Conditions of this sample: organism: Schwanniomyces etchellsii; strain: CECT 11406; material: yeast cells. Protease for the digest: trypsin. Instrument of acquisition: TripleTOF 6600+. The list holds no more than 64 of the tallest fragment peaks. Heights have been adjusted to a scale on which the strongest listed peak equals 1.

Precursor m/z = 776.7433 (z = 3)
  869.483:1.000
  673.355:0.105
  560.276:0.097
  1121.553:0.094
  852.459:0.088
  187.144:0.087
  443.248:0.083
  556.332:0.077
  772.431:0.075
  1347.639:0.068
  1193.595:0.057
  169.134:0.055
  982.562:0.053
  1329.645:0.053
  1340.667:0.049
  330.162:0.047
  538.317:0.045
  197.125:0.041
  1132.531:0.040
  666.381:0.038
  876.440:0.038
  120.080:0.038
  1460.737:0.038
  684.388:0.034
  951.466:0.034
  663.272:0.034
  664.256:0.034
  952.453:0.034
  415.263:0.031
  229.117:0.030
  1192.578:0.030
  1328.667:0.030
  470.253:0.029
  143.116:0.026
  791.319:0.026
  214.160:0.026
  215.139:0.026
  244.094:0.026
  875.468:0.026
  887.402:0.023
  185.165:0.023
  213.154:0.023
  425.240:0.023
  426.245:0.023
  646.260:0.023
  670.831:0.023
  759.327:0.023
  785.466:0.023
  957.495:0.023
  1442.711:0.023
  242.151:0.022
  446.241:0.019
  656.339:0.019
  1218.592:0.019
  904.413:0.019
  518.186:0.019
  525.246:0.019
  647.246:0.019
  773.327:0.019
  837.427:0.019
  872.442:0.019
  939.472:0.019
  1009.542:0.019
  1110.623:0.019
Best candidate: TIDLLQTNGFDQLPVLNNQGK
Estimated confidence: almost certain, 99%
Modified residues: none
Molecular formula: C102H166N28O34
Precursor mass error: -1.7 ppm
Intensity explained: 66%
Cleavages seen: 12 of 20
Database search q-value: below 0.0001
Measured neutral mass: 2327.208 Da
What each peak is:
m/z 869.483: y8
m/z 673.355: y6
m/z 560.276: y5
m/z 852.459: y8-NH3
m/z 187.144: a2
m/z 443.248: b4
m/z 556.332: b5
m/z 772.431: y7
m/z 982.562: y9
m/z 1329.645: b12-NH3
m/z 330.162: b3
m/z 538.317: b5-H2O
m/z 197.125: b2-H2O
m/z 666.381: b6-H2O
m/z 120.080: immonium F
m/z 684.388: b6
m/z 229.117: internal ID
m/z 215.139: b2
m/z 244.094: internal DQ
m/z 425.240: b4-H2O
m/z 1442.711: b13-NH3
m/z 242.151: internal LQ
m/z 446.241: y4
m/z 656.339: y6-NH3
m/z 1218.592: b11
m/z 939.472: b9-NH3
m/z 1110.623: y10